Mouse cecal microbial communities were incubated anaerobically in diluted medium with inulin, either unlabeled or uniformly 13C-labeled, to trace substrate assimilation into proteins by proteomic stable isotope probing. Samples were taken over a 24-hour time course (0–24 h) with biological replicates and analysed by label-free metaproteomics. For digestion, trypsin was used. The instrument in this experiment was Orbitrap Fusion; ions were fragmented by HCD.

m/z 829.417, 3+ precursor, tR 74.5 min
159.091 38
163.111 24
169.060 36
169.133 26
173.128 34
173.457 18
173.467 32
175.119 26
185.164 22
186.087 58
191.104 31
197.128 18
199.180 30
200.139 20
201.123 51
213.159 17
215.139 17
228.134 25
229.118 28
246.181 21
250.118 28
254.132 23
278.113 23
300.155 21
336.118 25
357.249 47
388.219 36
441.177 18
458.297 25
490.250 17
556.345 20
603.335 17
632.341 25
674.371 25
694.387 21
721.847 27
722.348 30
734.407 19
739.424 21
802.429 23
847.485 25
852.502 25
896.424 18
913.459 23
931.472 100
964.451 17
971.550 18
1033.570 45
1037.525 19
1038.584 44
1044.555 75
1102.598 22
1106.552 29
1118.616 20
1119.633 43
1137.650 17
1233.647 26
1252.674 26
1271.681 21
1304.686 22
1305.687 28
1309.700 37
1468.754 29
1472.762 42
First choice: TKENAEQANSAANLIEQAIEDVK (0.90)
Elemental formula: C103H172N30O41
Calculated monoisotopic mass: 2485.2296 Da
Backbone bonds with an ion: 8 of 22
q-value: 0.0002
Neutral mass: 2485.229 Da
What each peak is: 246.18 is y2, 490.25 is y4, 603.34 is y5, 674.37 is y6, 802.43 is y7, 931.47 is y8, 1044.56 is y9, 1271.68 is y11, 721.85 is b14(2+), 913.46 is y8-H2O, 722.35 is b14(2+)+i